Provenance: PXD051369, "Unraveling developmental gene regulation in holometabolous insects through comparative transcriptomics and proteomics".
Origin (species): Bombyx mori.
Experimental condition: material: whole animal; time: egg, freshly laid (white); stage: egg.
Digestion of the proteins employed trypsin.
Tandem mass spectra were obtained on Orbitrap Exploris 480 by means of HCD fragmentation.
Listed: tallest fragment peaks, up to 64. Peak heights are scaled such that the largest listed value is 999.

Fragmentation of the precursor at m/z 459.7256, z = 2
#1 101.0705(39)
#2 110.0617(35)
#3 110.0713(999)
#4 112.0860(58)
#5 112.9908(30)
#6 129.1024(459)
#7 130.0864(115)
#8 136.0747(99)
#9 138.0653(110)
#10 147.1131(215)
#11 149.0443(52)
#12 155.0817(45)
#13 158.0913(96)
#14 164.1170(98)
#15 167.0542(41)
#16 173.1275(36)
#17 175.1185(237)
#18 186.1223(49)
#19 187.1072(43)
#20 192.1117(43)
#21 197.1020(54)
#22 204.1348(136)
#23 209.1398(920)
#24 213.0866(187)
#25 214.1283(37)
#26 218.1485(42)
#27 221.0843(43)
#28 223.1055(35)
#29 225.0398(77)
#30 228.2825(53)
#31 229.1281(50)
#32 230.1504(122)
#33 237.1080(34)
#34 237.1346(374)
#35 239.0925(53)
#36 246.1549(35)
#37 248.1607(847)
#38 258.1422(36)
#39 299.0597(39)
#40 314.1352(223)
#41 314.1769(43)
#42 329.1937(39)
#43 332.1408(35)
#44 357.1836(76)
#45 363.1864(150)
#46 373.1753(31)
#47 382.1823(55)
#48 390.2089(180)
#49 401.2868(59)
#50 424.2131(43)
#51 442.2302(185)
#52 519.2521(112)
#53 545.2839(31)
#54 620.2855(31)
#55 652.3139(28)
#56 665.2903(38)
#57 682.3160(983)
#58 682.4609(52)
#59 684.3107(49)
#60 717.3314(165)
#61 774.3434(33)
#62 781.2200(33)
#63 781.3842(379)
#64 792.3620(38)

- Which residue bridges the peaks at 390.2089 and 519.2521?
  The spacing of 129.0432 matches glutamate (E), whose residue mass is 129.0426.

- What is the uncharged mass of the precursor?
  Take the m/z, subtract 1.00728, multiply what remains by 2, and you get 917.437 Da.

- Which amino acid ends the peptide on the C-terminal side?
  Arginine, R.

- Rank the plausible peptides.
  HVYEGSAR, 0.99

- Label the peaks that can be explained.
  immonium H (110.0713); immonium R-NH3 (112.0860); immonium Y (136.0747); y1-NH3 (158.0913); y1 (175.1185); a2 (209.1398); y2-NH3 (229.1281); b2 (237.1346); y2 (246.1549); y4 (390.2089); y5 (519.2521); y6-NH3 (665.2903); y6 (682.3160); y7 (781.3842)

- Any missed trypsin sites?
  Zero.

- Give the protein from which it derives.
  Chorion peroxidase (Bm-pxt, A0A348B065), residues 25 to 32.

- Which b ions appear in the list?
  b2.